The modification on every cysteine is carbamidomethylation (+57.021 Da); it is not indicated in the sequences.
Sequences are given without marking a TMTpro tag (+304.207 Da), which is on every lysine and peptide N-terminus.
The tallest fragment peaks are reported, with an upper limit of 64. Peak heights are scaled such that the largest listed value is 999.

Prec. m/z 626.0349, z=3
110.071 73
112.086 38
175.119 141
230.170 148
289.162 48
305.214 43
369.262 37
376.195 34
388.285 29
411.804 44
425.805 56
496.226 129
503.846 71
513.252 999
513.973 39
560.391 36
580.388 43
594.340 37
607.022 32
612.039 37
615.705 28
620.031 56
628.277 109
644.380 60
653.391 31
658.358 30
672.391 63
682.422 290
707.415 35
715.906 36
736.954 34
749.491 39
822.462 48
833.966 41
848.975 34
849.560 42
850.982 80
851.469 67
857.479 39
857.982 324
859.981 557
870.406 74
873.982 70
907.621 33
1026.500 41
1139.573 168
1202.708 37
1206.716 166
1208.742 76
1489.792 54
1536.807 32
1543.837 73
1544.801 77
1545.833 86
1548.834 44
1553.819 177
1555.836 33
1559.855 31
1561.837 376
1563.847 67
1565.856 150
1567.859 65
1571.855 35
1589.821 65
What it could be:
1) KLGVIEDHSNR (prob. 0.99)
Molecular formula: C69[13C]14H140N20[15N]4O24
Cleavages seen: 10 of 10
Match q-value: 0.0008
Specificity: one end was not made by the enzyme
Assigned peaks: y4 (513.252), b7^2 (682.422), y10 (1139.573), y1 (175.119), y4-NH3 (496.226), y5 (628.277), y7 (870.406), immonium H (110.071), b4^2 (503.846), b2^2 (425.805), prec-H2O^3 (620.031), y2 (289.162), intact tag (305.214), y9 (1026.500), immonium R-NH3 (112.086), b1^2 (369.262), b5^2 (560.391), y3 (376.195), b3 (907.621)

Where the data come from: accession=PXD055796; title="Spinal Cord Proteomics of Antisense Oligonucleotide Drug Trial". Sampled organism(s): Homo sapiens. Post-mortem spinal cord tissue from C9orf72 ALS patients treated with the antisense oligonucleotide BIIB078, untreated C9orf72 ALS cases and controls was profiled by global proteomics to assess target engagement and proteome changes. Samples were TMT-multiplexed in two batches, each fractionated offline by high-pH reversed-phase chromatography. Sample conditions: run type: fraction series; material: spinal cord tissue; extract: high-pH reversed-phase peptide fraction; fraction: 05. The enzyme used for digestion was trypsin. Note that the data were acquired on Orbitrap Astral with HCD fragmentation.